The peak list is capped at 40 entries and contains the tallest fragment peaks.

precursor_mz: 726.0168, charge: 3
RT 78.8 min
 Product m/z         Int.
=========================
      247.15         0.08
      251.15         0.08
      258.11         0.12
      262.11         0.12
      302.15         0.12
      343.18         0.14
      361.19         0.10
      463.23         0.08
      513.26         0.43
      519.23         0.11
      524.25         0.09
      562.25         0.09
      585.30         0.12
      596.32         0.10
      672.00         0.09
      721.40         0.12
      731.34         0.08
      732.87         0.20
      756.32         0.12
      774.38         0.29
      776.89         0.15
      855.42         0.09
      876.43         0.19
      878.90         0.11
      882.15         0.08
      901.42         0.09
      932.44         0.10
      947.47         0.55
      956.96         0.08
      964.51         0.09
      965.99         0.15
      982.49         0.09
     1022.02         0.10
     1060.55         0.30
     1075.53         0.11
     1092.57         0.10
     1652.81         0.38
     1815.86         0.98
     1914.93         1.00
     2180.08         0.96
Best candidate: NFVYTSFQELATYVSHNR (prob. 0.90)
Modified residues: none; Elemental formula: C99H142N26O30; Calculated monoisotopic mass: 2175.0385 Da; Error: -4.6 ppm; Bond coverage: 8 of 17; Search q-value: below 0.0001; Measured neutral mass: 2175.029 Da
Fragment annotation: 258.11 = internal QE, 343.18 = b(3)-H2O, 361.19 = b(3), 513.26 = y(4), 524.25 = b(4), 732.87 = y(12)(2+), 876.43 = y(7), 947.47 = y(8), 1060.55 = y(9), 1652.81 = y(14), 1815.86 = y(15), 1914.93 = y(16)

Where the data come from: The sample derives from Flavobacterium johnsoniae. Sample conditions: medium: CYE medium. Protease: trypsin. Mass spectrometer used: timsTOF Pro.